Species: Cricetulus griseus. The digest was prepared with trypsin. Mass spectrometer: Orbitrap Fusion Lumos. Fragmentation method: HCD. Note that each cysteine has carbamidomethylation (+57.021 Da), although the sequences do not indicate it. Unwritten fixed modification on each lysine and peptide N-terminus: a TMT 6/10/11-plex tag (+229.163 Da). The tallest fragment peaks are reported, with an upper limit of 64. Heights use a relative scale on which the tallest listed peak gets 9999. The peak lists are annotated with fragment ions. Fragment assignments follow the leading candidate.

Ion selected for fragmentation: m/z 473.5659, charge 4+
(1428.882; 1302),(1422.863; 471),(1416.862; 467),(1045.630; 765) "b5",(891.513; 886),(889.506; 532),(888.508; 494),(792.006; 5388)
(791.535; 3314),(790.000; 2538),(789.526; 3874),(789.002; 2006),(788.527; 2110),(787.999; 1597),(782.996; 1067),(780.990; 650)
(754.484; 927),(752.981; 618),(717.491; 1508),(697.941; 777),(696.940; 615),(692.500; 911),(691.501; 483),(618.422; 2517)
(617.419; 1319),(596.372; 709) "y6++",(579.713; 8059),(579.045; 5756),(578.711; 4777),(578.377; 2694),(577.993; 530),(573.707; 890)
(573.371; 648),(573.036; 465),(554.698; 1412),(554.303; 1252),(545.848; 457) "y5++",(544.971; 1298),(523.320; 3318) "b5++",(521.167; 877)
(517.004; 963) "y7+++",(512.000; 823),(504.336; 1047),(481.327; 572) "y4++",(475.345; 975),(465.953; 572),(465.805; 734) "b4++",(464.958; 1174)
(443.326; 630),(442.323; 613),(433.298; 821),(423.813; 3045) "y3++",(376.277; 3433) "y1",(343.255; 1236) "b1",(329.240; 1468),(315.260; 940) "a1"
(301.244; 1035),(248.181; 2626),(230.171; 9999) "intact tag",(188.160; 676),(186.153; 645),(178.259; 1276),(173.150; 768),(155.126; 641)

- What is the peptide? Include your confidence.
  IKTEDIKK
Estimated probability: 99%

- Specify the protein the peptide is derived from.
  DNA topoisomerase 1 (TOP1, Q07050), residues 154 to 161 (other genes whose proteins hold it: 3).

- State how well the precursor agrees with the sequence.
  Calculation gives m/z 473.5654, hence an error of +1.0 ppm.